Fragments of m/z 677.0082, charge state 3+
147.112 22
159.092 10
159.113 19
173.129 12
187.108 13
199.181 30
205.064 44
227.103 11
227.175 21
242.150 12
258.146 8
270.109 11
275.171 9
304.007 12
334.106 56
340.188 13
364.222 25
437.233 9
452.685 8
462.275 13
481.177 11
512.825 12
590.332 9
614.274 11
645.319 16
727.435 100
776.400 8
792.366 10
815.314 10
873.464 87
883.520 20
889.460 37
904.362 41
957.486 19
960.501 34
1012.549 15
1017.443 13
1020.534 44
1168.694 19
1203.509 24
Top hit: DFHNTSMALEGVPELLQK [highly likely]
Chemical formula: C89H141N23O29S
Monoisotopic mass: 2027.9986 Da
Error: +2.0 ppm
Matched intensity: 37%
Cleavages seen: 8 of 17
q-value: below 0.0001
From protein: Ankyrin repeat domain 13A (ANKRD13A, F1N545)
Protein positions: 98-115
Residues the ladder does not order: F2-A8, P13-L16
Interpreted peaks: y1 147.11; y2 275.17; y6 727.44; y6++ 364.22; y8 883.52; y9 1012.55; y17++ 957.49; b8 904.36; b8++ 452.69; b9 1017.44; b11 1203.51; y2-NH3 258.15; y11-NH3++ 590.33; b7-H2O 815.31; int(PEL) 340.19
Likely also present: M(ox)GEFPWQMAIK, 2+, precursor 677.32. Ions: b2 205.06; b3 334.11; y4 462.28; b4 481.18; y7 873.46; y8 1020.53

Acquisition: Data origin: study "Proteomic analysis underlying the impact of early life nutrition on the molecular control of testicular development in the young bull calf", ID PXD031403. The sample was obtained from Bos taurus. Conditions of this sample: material: testes parenchyma. Cleaved with trypsin. Setup: Q Exactive, HCD.